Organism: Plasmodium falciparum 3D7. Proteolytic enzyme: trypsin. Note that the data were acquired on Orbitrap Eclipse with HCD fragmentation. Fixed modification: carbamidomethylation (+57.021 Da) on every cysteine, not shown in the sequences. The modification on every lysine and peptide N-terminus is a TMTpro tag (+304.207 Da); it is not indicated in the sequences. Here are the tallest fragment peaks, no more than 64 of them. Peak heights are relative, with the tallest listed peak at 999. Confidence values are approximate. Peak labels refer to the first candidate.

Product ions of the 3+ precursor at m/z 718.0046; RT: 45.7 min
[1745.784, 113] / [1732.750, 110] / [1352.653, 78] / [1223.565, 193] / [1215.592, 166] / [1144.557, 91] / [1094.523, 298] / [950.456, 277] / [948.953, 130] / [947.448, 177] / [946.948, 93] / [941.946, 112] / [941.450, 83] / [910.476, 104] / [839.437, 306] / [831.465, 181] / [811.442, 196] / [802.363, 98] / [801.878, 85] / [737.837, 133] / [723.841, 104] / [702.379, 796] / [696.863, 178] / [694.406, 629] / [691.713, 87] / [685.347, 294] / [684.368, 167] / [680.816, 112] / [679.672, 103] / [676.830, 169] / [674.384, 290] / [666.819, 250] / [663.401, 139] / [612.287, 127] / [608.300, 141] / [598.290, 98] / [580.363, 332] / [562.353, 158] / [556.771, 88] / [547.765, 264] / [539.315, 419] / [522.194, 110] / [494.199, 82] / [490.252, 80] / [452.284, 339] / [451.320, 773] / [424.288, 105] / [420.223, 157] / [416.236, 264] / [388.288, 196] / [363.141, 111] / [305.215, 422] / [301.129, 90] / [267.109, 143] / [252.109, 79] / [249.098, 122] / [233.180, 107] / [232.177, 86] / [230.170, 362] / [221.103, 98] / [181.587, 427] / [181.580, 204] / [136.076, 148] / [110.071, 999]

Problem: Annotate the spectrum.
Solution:
mz,ion
451.320,y1 +K
580.363,y2 +E
694.406,y3 +N
831.465,y4 +H
416.236,y4 2+
452.284,b1 +F
539.315,b2 +S
702.379,b3 +Y
839.437,b4 +H
420.223,b4 2+
910.476,b5 +A
562.353,y2-H2O
1144.557,y7-H3PO4
1215.592,y8-H3PO4
608.300,y8-H3PO4 2+
1352.653,y9-H3PO4
676.830,y9-H3PO4 2+
801.878,y11-H3PO4 2+
684.368,b3-H2O
490.252,b6-H3PO4 2+
1094.523,b7-H3PO4
547.765,b7-H3PO4 2+
1223.565,b8-H3PO4
612.287,b8-H3PO4 2+
680.816,b9-H3PO4 2+
737.837,b10-H3PO4 2+
802.363,b11-H3PO4 2+
424.288,a1
674.384,a3
811.442,a4
685.347,precursor-H3PO4 3+
249.098,int(EH-H2O)
252.109,int(HN)
267.109,int(EH)
301.129,int(YH)
110.071,immonium H
136.076,immonium Y
305.215,intact tag

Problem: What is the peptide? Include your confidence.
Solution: FSYHAS[Phospho]DEHNEK
Estimated probability: 99%

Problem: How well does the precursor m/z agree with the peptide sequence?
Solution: That is an error of 0.0 ppm, since the calculated m/z is 718.0046.

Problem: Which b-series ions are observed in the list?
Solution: b1, b2, b3, b4 and b5.

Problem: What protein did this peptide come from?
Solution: DNA endonuclease activator Ctp1 C-terminal domain-containing protein (PF3D7_1031300, Q8IJ92), residues 406 to 417.

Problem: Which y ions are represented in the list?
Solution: y1, y2, y3 and y4.